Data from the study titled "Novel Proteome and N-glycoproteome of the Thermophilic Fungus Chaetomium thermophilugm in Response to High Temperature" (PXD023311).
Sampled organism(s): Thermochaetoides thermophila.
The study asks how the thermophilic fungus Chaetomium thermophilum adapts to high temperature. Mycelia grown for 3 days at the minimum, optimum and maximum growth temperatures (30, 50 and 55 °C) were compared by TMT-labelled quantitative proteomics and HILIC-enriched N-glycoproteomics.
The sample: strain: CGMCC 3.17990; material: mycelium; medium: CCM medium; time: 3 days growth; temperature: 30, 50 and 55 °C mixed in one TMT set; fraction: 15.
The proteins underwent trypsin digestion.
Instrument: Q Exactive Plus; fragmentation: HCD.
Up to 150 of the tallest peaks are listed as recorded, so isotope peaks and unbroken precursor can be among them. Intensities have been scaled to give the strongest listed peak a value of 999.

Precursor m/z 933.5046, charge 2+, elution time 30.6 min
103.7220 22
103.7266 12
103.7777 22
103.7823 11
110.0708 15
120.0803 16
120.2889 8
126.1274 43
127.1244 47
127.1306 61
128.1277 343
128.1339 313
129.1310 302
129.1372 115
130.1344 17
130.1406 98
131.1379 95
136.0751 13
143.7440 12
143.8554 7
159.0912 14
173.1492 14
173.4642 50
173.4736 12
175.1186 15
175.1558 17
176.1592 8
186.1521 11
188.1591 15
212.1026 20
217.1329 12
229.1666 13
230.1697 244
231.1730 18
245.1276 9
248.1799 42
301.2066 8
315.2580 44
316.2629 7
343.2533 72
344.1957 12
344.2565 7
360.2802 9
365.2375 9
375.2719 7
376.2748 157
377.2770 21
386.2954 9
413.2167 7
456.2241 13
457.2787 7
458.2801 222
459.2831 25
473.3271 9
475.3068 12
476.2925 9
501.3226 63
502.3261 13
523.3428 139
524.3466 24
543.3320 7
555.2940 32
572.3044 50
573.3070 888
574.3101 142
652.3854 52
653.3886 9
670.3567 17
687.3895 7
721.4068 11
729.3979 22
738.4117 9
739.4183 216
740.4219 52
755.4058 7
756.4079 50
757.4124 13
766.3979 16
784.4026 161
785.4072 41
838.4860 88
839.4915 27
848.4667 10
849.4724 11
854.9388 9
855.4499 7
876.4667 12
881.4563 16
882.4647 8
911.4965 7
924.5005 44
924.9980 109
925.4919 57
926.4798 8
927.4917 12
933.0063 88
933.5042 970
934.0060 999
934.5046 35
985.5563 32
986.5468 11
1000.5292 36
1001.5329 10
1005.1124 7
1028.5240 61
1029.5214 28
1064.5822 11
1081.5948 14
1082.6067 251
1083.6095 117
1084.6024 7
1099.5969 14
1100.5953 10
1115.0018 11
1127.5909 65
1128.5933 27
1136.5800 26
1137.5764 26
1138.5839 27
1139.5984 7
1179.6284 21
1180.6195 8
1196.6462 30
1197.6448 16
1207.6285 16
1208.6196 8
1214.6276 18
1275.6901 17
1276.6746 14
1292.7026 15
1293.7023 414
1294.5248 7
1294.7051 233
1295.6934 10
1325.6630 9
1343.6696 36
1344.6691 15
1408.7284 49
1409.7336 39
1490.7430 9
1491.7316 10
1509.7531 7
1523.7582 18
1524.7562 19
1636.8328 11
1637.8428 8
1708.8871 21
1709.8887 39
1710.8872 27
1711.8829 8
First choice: (+229.16)-LDDPNPFVSEFK(+229.16)
Estimated probability: 99%
Modified residues: a TMT 6/10/11-plex tag on the N-terminus and a TMT 6/10/11-plex tag on K12
Theoretical neutral mass: 1864.9977 Da
Error: -1.6 ppm
Bonds covered: 11 of 11
Ions assigned:
p(2+) 13C 934.0060
p(2+) 933.5042
b3 573.3070
y9 1293.7023
tag reporter 128.1277
tag reporter 128.1339
tag reporter 129.1310
y7 1082.6067
whole tag 230.1697
y9 13C 1294.7051
b2 458.2801
y4 739.4183
b5 784.4026
y1 376.2748
b3 13C 574.3101
y2 523.3428
y7 13C 1083.6095
tag reporter 129.1372
p-NH3(2+) 924.9980
tag reporter 130.1406
tag reporter 131.1379
y5 838.4860
b1 343.2533
b8 1127.5909
b7 1028.5240
tag reporter 127.1306
p-NH3(2+) 13C 925.4919
y4 13C 740.4219
y3 652.3854
a5 756.4079
y10 1408.7284
tag reporter 127.1244
a1 315.2580
p-H2O(2+) 924.5005
tag reporter 126.1274
b5 13C 785.4072
y10 13C 1409.7336
b10 1343.6696
a7 1000.5292
p(2+) 13C2 934.5046
b3-H2O 555.2940
y6 985.5563
y8 1196.6462
b7 13C 1029.5214
y5 13C 839.4915
b8 13C 1128.5933
b2 13C 459.2831
y2 13C 524.3466
y8-NH3 1179.6284
y1 13C 377.2770
int(PN) 212.1026
y11 13C 1524.7562
whole tag 13C 231.1730
b9 1214.6276
y11 1523.7582
tag reporter 130.1344
y9-H2O 1275.6901
b4 670.3567
b6 881.4563
y8 13C 1197.6448
F immonium 120.0803
b5-H2O 766.3979
b10 13C 1344.6691
a8 1099.5969
y9-NH3 1276.6746
a5 13C 757.4124
int(PNPF) 456.2241
int(PF-CO) 217.1329
int(PFV) 344.1957
y4-H2O 721.4068
a7 13C 1001.5329
a8 13C 1100.5953
int(PF) 245.1276
y3 13C 653.3886
b10-H2O 1325.6630
b11 1490.7430
b6 13C 882.4647
a1 13C 316.2629
b1 13C 344.2565